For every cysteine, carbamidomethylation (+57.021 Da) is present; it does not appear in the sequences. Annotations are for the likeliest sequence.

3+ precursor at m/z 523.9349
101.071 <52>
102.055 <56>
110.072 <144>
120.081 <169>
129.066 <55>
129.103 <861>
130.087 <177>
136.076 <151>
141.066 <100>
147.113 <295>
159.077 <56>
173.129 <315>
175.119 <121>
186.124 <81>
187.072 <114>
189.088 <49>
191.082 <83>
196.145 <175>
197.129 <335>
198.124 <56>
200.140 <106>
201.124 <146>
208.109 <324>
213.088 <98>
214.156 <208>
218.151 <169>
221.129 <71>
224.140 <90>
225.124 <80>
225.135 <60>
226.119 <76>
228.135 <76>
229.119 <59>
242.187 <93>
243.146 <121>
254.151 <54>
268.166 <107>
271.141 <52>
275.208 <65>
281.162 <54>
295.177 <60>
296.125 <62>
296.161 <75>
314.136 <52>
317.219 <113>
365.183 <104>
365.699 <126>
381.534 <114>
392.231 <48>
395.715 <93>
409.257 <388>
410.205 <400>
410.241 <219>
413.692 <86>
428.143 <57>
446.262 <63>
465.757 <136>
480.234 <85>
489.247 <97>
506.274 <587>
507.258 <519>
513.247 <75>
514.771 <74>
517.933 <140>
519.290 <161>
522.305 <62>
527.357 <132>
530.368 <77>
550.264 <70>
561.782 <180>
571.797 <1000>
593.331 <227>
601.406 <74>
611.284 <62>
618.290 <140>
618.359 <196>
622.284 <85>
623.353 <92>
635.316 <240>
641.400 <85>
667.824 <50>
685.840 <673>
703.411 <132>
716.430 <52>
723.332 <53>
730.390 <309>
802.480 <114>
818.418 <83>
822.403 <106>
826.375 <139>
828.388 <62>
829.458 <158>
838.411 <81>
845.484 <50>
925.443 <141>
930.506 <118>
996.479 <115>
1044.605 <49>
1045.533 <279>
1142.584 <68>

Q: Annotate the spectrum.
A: y10++ = 571.797; y1-H2O = 129.103; b5-H2O = 507.258; b4-H2O = 410.205; y6 = 730.390; y1 = 147.113; y9 = 1045.533; y5 = 593.331; a2 = 214.156; y1-NH3 = 130.087; F immonium = 120.081; y2 = 218.151; y7 = 829.458; y2-NH3 = 201.124; H immonium = 110.072; b11-H2O++ = 618.290; prec-H2O+++ = 517.933; y8++ = 465.757; y6++ = 365.699; y8 = 930.506; y3 = 317.219; b8-H2O = 822.403; y2-H2O = 200.140; b2-H2O = 224.140; b6-H2O = 622.284; b9-H2O++ = 480.234; b2-NH3 = 225.124; b3-NH3 = 296.161; int VHFE = 513.247; int PN(deam)TVH = 550.264; y10 = 1142.584; y4 = 446.262; int PN(deam)T-H2O = 296.125; b3-H2O = 295.177; E immonium = 102.055; b7-H2O = 723.332; int PN(deam)T = 314.136; a1 = 101.071; b12-H2O++ = 667.824

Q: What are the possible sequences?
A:
* QLADPN(deam)TVHFEVAK (confident, 99%)

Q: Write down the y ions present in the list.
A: y1, y2, y3, y4, y5, y6, y7, y8, y9 and y10.

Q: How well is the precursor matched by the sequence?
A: The deviation from the calculated m/z of 523.9351 is -0.4 ppm.

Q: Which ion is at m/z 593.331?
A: The peak at m/z 593.331 belongs to y5, i.e. the last 5 residues (FEVAK), charge 1+.

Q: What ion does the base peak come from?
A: What appears at m/z 571.797 is y10++, namely the last 10 residues (PNTVHFEVAK), charge 2+.